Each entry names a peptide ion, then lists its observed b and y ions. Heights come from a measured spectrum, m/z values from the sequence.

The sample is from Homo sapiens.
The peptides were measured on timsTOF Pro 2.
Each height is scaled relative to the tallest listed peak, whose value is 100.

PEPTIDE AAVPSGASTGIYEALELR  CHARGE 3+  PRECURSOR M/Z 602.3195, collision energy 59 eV
175.119 <14> [y_1]
242.150 <2> [b_3]
288.203 <40> [y_2]
339.203 <13> [b_4]
417.246 <21> [y_3]
426.235 <14> [b_5]
447.240 <13> [y_7^2+]
483.256 <8> [b_6]
530.330 <52> [y_4]
554.293 <6> [b_7]
601.367 <99> [y_5]
730.409 <100> [y_6]
742.373 <11> [b_9]
782.404 <23> [y_15^2+]
799.394 <16> [b_10]
893.473 <48> [y_7]
912.479 <10> [b_11]
1006.557 <3> [y_8]
1063.578 <42> [y_9]
1164.626 <21> [y_10]
1251.658 <12> [y_11]
1322.695 <12> [y_12]
1379.717 <17> [y_13]
1466.749 <15> [y_14]

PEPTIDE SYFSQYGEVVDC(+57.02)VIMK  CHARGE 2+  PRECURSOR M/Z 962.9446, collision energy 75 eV
251.103 <50> [b_2]
278.153 <100> [y_2]
391.237 <36> [y_3]
398.171 <38> [b_3]
485.203 <47> [b_4]
490.306 <34> [y_4]
613.262 <39> [b_5]
650.336 <37> [y_5]
765.363 <24> [y_6]
776.325 <53> [b_6]
864.432 <71> [y_7]
963.500 <53> [y_8]
1061.457 <30> [b_9]
1092.543 <17> [y_9]
1149.564 <85> [y_10]
1312.628 <31> [y_11]
1440.686 <22> [y_12]
1527.718 <30> [y_13]
1674.787 <28> [y_14]

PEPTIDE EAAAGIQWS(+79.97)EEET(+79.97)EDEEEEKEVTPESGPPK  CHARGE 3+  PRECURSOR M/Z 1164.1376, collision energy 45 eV
147.113 <41> [y_1]
171.113 <37> [y_3^2+]
201.087 <58> [b_2]
272.124 <48> [b_3]
341.218 <70> [y_3]
343.161 <5> [b_4]
398.240 <40> [y_4]
400.183 <51> [b_5]
485.272 <84> [y_5]
513.267 <43> [b_6]
584.814 <53> [y_11^2+]
614.314 <26> [y_6]
641.325 <33> [b_7]
649.335 <42> [y_12^2+]
711.367 <93> [y_7]
713.857 <49> [y_13^2+]
778.378 <40> [y_14^2+]
812.415 <100> [y_8]
827.405 <29> [b_8]
842.899 <37> [y_15^2+]
900.413 <36> [y_16^2+]
911.483 <40> [y_9]
964.934 <35> [y_17^2+]
1040.526 <61> [y_10]
1055.441 <52> [y_18^2+]
1119.962 <30> [y_19^2+]
1123.446 <35> [b_10]
1168.621 <30> [y_11]
1184.484 <40> [y_20^2+]
1249.005 <26> [y_21^2+]
1252.488 <22> [b_11]
1297.663 <27> [y_12]
1332.504 <14> [y_22^2+]
1381.531 <13> [b_12]
1425.544 <25> [y_23^2+]
1426.706 <28> [y_13]
1489.573 <16> [y_24^2+]
1503.570 <14> [b_25^2+]
1555.749 <12> [y_14]
1575.597 <5> [b_27^2+]
1610.144 <43> [y_27^2+]
1672.650 <26> [b_29^2+]
1684.791 <26> [y_15]
1799.818 <17> [y_16]
1806.614 <12> [b_15]
1928.861 <5> [y_17]

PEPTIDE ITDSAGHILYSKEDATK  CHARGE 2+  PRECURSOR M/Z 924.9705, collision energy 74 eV
248.160 <100> [y_2]
319.198 <38> [y_3]
330.166 <58> [b_3]
434.225 <40> [y_4]
545.257 <70> [b_6]
563.267 <35> [y_5]
682.315 <26> [b_7]
691.362 <23> [y_6]
778.394 <41> [y_7]
795.400 <43> [b_8]
908.484 <35> [b_9]
941.457 <38> [y_8]
1054.542 <45> [y_9]
1071.547 <85> [b_10]
1167.626 <23> [y_10]
1361.706 <38> [y_12]
1519.775 <28> [y_14]

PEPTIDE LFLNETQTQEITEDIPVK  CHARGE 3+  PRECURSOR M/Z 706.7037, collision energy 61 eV
246.181 <53> [y_2]
261.160 <66> [b_2]
343.234 <100> [y_3]
374.244 <15> [b_3]
456.318 <25> [y_4]
488.287 <13> [b_4]
571.345 <21> [y_5]
586.314 <10> [y_10^2+]
617.329 <36> [b_5]
700.388 <31> [y_6]
718.377 <25> [b_6]
801.435 <63> [y_7]
846.436 <13> [b_7]
914.519 <32> [y_8]
929.476 <13> [y_16^2+]
947.483 <20> [b_8]
1043.562 <30> [y_9]
1075.542 <13> [b_9]
1171.620 <9> [y_10]
1204.584 <13> [b_10]
1272.668 <13> [y_11]
1501.774 <11> [y_13]

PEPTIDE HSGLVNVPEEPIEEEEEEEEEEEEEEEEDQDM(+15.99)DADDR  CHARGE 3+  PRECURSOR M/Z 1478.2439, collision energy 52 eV
175.119 <29> [y_1]
282.120 <43> [b_3]
395.204 <58> [b_4]
405.173 <27> [y_3]
476.210 <65> [y_4]
494.272 <23> [b_5]
580.291 <25> [b_11^2+]
591.237 <37> [y_5]
608.315 <27> [b_6]
707.383 <100> [b_7]
738.272 <30> [y_6]
804.436 <5> [b_8]
830.397 <33> [b_15^2+]
853.299 <47> [y_7]
933.479 <43> [b_9]
935.824 <35> [y_15^2+]
959.439 <39> [b_17^2+]
981.358 <11> [y_8]
1062.521 <29> [b_10]
1064.866 <23> [y_17^2+]
1096.385 <30> [y_9]
1153.003 <17> [b_20^2+]
1159.574 <20> [b_11]
1193.909 <25> [y_19^2+]
1225.427 <22> [y_10]
1272.658 <9> [b_12]
1346.567 <20> [b_23^2+]
1354.470 <42> [y_11]
1401.701 <10> [b_13]
1411.088 <21> [b_24^2+]
1483.513 <31> [y_12]
1530.743 <20> [b_14]
1612.555 <11> [y_13]
1659.786 <26> [b_15]
1686.105 <25> [y_27^2+]
1741.598 <21> [y_14]
1750.626 <13> [y_28^2+]
1788.829 <5> [b_16]
1863.674 <16> [y_30^2+]
1870.640 <19> [y_15]
1917.871 <14> [b_17]
1999.683 <9> [y_16]

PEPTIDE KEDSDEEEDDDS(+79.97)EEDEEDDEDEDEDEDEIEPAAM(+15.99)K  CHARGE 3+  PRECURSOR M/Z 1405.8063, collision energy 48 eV
147.113 <26> [y_1]
294.148 <21> [y_2]
365.185 <15> [y_3]
373.172 <23> [b_3]
436.222 <24> [y_4]
460.204 <12> [b_4]
533.275 <100> [y_5]
575.231 <7> [b_5]
662.318 <45> [y_6]
704.273 <20> [b_6]
754.309 <15> [y_13^2+]
775.402 <15> [y_7]
802.244 <24> [b_13^2+]
833.316 <28> [b_7]
904.444 <7> [y_8]
924.279 <21> [b_15^2+]
962.359 <14> [b_8]
1019.471 <21> [y_9]
1053.321 <16> [b_17^2+]
1055.892 <18> [y_18^2+]
1077.385 <14> [b_9]
1148.514 <8> [y_10]
1192.412 <4> [b_10]
1232.869 <11> [b_20^2+]
1263.541 <15> [y_11]
1307.439 <15> [b_11]
1354.904 <10> [b_22^2+]
1392.583 <12> [y_12]
1476.939 <23> [b_24^2+]
1507.610 <16> [y_13]
1598.974 <16> [b_26^2+]
1603.480 <15> [b_13]
1636.653 <26> [y_14]
1656.487 <3> [b_27^2+]
1721.008 <17> [b_28^2+]
1732.523 <7> [b_14]
1751.680 <22> [y_15]
1756.573 <20> [y_29^2+]
1777.551 <14> [b_29^2+]
1847.550 <3> [b_15]
1878.608 <11> [y_31^2+]
1880.723 <13> [y_16]
1976.592 <9> [b_16]
1979.637 <8> [y_33^2+]
1995.750 <6> [y_17]

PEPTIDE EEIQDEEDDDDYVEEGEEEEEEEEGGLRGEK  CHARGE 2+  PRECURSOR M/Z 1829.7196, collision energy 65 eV
615.262 <100> [b_5]
659.383 <82> [y_6]
845.448 <49> [y_8]
974.490 <61> [y_9]
1218.428 <69> [b_10]

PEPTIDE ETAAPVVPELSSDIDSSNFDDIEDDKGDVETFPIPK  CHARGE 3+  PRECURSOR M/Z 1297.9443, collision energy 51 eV
231.098 <98> [b_2]
302.135 <100> [b_3]
373.172 <82> [b_4]
454.302 <98> [y_4]
470.225 <36> [b_5]
523.282 <44> [y_9^2+]
569.293 <89> [b_6]
601.371 <78> [y_5]
668.361 <58> [b_7]
702.419 <55> [y_6]
831.461 <27> [y_7]
851.930 <55> [y_15^2+]
909.444 <95> [y_16^2+]
930.529 <73> [y_8]
966.957 <60> [y_17^2+]
1045.556 <50> [y_9]
1097.513 <61> [y_19^2+]
1102.578 <59> [y_10]
1141.029 <67> [y_20^2+]
1184.545 <85> [y_21^2+]
1230.673 <82> [y_11]
1298.600 <73> [y_23^2+]
1345.700 <50> [y_12]
1443.146 <39> [y_26^2+]
1460.727 <27> [y_13]
1564.209 <33> [y_28^2+]
1589.769 <62> [y_14]
1595.707 <64> [b_30^2+]
1612.736 <92> [y_29^2+]
1662.270 <75> [y_30^2+]
1702.853 <12> [y_15]
1760.330 <62> [y_32^2+]
1817.880 <41> [y_16]
1932.907 <44> [y_17]

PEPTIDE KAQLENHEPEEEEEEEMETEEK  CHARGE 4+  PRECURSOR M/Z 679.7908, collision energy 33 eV
147.113 <69> [y_1]
200.139 <67> [b_2]
276.155 <49> [y_2]
328.198 <35> [b_3]
405.198 <52> [y_3]
475.738 <32> [b_8^2+]
506.246 <63> [y_4]
524.265 <40> [b_9^2+]
570.325 <37> [b_5]
588.786 <100> [b_10^2+]
635.288 <77> [y_5]
684.367 <54> [b_6]
717.828 <78> [b_12^2+]
766.329 <48> [y_6]
821.426 <51> [b_7]
895.371 <31> [y_7]
950.469 <81> [b_8]
1024.414 <60> [y_8]

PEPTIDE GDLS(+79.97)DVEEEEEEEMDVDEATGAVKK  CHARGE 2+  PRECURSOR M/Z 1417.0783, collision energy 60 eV
502.335 <82> [y_5]
568.165 <67> [b_5]
603.382 <90> [y_6]
674.420 <74> [y_7]
803.462 <100> [y_8]
918.489 <35> [y_9]
1017.557 <64> [y_10]
1054.361 <12> [b_9]
1132.584 <39> [y_11]
1263.625 <14> [y_12]
1521.710 <39> [y_14]
1650.753 <28> [y_15]
1779.795 <40> [y_16]
1908.838 <12> [y_17]

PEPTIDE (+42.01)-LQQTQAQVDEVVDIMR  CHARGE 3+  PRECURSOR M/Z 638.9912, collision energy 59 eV
175.119 <54> [y_1]
284.160 <73> [b_2]
306.159 <47> [y_2]
412.219 <74> [b_3]
419.243 <44> [y_3]
534.270 <52> [y_4]
602.306 <44> [y_10^2+]
633.339 <42> [y_5]
732.407 <45> [y_6]
861.450 <69> [y_7]
976.477 <100> [y_8]
1054.516 <35> [b_9]
1075.545 <55> [y_9]

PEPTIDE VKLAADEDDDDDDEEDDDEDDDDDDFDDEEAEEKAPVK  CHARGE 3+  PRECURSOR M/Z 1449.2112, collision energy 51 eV
147.113 <19> [y_1]
341.255 <53> [b_3]
343.234 <40> [y_3]
412.292 <48> [b_4]
414.271 <55> [y_4]
483.329 <47> [b_5]
598.356 <32> [b_6]
622.804 <100> [y_11^2+]
671.409 <52> [y_6]
727.398 <22> [b_7]
800.451 <38> [y_7]
811.365 <44> [y_14^2+]
842.425 <33> [b_8]
871.488 <53> [y_8]
957.452 <44> [b_9]
1000.531 <20> [y_9]
1041.419 <53> [y_18^2+]
1072.479 <8> [b_10]
1075.388 <41> [b_19^2+]
1129.573 <39> [y_10]
1187.506 <35> [b_11]
1359.627 <30> [y_12]
1506.696 <24> [y_13]
1522.550 <26> [y_26^2+]
1752.604 <12> [y_30^2+]
1790.672 <31> [b_16]
1851.777 <8> [y_16]
1966.804 <8> [y_17]

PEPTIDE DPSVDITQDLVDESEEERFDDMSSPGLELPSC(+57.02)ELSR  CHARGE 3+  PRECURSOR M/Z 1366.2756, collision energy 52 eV
300.119 <81> [b_3]
375.235 <80> [y_3]
399.187 <66> [b_4]
514.214 <91> [b_5]
627.298 <100> [b_6]
664.308 <37> [y_5]
679.343 <69> [y_12^2+]
722.859 <39> [y_13^2+]
728.346 <61> [b_7]
848.393 <52> [y_7]
856.405 <20> [b_8]
961.477 <59> [y_8]
971.432 <37> [b_9]
1029.461 <84> [b_18^2+]
1084.516 <52> [b_10]
1090.520 <73> [y_9]
1098.507 <90> [y_19^2+]
1163.028 <71> [y_20^2+]
1183.584 <25> [b_11]
1203.604 <28> [y_10]
1260.625 <21> [y_11]
1298.611 <43> [b_12]
1335.587 <55> [y_23^2+]
1357.678 <29> [y_12]
1400.108 <55> [y_24^2+]
1447.611 <10> [b_26^2+]
1457.621 <9> [y_25^2+]
1507.156 <20> [y_26^2+]
1531.742 <29> [y_14]
1563.698 <48> [y_27^2+]
1621.211 <23> [y_28^2+]
1662.783 <22> [y_15]
1685.240 <26> [y_29^2+]
1735.764 <41> [y_30^2+]
1777.810 <10> [y_16]
1792.306 <33> [y_31^2+]
1849.820 <61> [y_32^2+]
1892.836 <58> [y_17]
1899.354 <58> [y_33^2+]
1942.870 <58> [y_34^2+]